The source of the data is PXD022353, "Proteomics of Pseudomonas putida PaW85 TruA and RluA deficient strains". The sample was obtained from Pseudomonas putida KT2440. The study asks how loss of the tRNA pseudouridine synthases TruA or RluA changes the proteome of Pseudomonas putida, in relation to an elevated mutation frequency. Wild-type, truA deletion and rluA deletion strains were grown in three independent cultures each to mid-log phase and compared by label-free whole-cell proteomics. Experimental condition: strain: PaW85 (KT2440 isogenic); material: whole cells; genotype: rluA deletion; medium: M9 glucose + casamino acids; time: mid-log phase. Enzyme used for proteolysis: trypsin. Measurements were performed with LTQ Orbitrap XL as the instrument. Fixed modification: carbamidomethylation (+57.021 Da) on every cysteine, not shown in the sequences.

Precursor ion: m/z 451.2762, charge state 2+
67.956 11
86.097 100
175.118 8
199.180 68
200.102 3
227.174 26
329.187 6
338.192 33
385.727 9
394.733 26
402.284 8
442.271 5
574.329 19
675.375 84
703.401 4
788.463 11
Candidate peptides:
  ILTGDKVR | 98%
Mods: none
Elemental formula: C39H72N12O12
Monoisotopic mass: 900.5393 Da
Share of listed intensity explained: 96%
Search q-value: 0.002
Protein match: Translation initiation factor IF-1 (infA, P65117)
Residues: 47-54
Protein's organism: Pseudomonas putida
Observed mass: 900.538 Da
Order taken from the database: G4-D5, K6-V7
Ions assigned: {"86.097": "L/I immonium", "175.118": "y1", "199.180": "a2", "227.174": "b2", "329.187": "y6-H2O^2", "338.192": "y6^2", "385.727": "y7-H2O^2", "394.733": "y7^2", "402.284": "y3", "442.271": "precursor-H2O^2", "574.329": "y5", "675.375": "y6", "788.463": "y7"}